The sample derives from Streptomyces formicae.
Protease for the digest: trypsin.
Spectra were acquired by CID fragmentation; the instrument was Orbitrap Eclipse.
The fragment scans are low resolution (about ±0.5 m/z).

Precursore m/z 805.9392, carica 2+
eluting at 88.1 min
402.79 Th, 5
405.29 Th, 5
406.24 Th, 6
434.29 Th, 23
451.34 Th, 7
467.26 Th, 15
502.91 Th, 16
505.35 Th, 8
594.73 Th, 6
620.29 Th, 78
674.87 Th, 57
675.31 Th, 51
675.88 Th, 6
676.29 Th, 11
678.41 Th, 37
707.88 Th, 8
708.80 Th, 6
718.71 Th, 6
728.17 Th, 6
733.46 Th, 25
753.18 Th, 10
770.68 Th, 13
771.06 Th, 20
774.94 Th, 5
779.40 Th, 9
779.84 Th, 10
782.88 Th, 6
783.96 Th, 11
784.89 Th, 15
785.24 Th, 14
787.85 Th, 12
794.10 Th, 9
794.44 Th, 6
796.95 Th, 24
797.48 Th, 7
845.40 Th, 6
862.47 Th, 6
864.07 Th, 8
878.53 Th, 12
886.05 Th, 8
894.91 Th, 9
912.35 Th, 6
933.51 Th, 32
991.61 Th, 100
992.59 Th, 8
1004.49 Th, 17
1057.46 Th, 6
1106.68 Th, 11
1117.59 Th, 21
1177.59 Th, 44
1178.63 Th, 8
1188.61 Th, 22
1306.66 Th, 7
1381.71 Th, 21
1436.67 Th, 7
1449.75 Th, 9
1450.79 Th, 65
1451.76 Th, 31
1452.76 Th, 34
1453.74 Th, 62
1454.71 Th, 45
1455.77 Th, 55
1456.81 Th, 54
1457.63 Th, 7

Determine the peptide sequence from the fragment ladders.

The neutral mass of the precursor (m/z 805.9392, 2+) is 1609.864 Da.

y ladder, starting at 19.018 for water plus a proton, read from the C-terminus:
y? 678.41: +659.39 = a gap that this step does not resolve
y? 878.53: +200.12 = possibly A + E, or L/I + S, or T + V (order not shown)
y? 991.61: +113.08 = L/I
y? 1106.68: +115.07 = D
y? 1177.59: +70.91 = A
Subtract the last y ion from the whole peptide (MH+): 433.28 = E with the terminal +304.21

b series, read from the N-terminus, starting from a proton (1.007):
b1 434.29: +433.28 = E with the terminal +304.21
b2 505.35: +71.06 = A
b3 620.29: +114.94 = D
b4 733.46: +113.17 = L/I
b6 933.51: +200.05 = possibly A + E, or L/I + S, or T + V (order not shown)
b7 1004.49: +70.98 = A
b8 1117.59: +113.10 = L/I
b9 1188.61: +71.02 = A
b11 1436.67: +248.06 = possibly F + T, or M(+15.99) + T (order not shown)
The last b ion falls 156.19 short of MH+ minus water, which corresponds to R

These steps get as far as [TMTpro]-EADL(200.05 Da)ALA(248.06 Da)R, leaving the gaps open. L stands for leucine or isoleucine, which have the same mass.

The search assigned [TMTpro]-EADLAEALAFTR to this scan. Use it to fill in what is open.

The gap of 200.05 is AE, calculated 200.080.
The gap of 248.06 is FT, calculated 248.116.
Total: 1609.864 Da calculated, 1609.864 Da from the precursor.

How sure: 99%
Marked peaks:
991.61  y9
620.29  b3
1177.59  y11
678.41  y6
933.51  b6
733.46  b4
796.95  parent-H2O^2+
434.29  b1
1188.61  b9
1117.59  b8
1004.49  b7
878.53  y8
1106.68  y10
1178.63  y11 isotope
992.59  y9 isotope
505.35  b2
1436.67  b11
405.29  y3-H2O